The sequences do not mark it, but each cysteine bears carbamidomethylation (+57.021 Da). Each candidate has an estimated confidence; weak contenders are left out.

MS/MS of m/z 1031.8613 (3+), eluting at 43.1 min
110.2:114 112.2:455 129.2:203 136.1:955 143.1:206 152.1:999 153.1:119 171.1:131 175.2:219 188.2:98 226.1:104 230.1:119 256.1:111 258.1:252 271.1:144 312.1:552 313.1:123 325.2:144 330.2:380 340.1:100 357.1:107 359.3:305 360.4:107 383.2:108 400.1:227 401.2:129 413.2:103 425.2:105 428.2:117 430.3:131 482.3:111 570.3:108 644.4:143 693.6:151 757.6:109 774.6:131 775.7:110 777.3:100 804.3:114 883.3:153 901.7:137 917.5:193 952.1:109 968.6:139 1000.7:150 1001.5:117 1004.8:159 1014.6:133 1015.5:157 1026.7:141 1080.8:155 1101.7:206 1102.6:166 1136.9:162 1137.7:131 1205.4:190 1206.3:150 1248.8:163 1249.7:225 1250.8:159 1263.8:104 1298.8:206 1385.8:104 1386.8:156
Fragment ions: imm. H 110.2, b3++ 136.1, b2 143.1, y1 175.2, b3 271.1, y3 359.3, y3 13C 360.4, b4-NH3 383.2, b4 400.1, b5-NH3 482.3, b6 570.3, y6 644.4, y12++ 693.6, b8-NH3 804.3, y15++ 883.3, b9-NH3 917.5, y9 1000.7, y9 13C 1001.5, y10 1101.7, y10 13C 1102.6, y20++ 1136.9, y21++ 1205.4, y11 1248.8, y12 1385.8
Peptide: AAQEVANHLGTVHHEIHFTVQEGLDAIR with an M+1 precursor, probability 0.35; AAQEVANHLGTVHHEIHFTVQ(deam)EGLDAIR, probability 0.10

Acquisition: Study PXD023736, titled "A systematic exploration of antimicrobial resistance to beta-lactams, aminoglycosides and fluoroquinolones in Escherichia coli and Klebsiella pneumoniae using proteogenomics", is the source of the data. The sample was prepared from Escherichia coli. Clinical Escherichia coli and Klebsiella pneumoniae isolates were profiled by whole genome sequencing, broth microdilution susceptibility testing and shotgun proteomics to see which antimicrobial resistance proteins can be detected by LC-MS/MS and explain resistance to beta-lactams, aminoglycosides and fluoroquinolones. Protein abundances, including porins, were compared between resistant and susceptible isolates. Sample conditions: material: cell pellet; medium: Mueller-Hinton II broth; time: overnight culture. The digesting enzyme was trypsin. The instrument in this experiment was Orbitrap Fusion Lumos; ions were fragmented by HCD. Expect fragment mass errors of up to 0.5 m/z.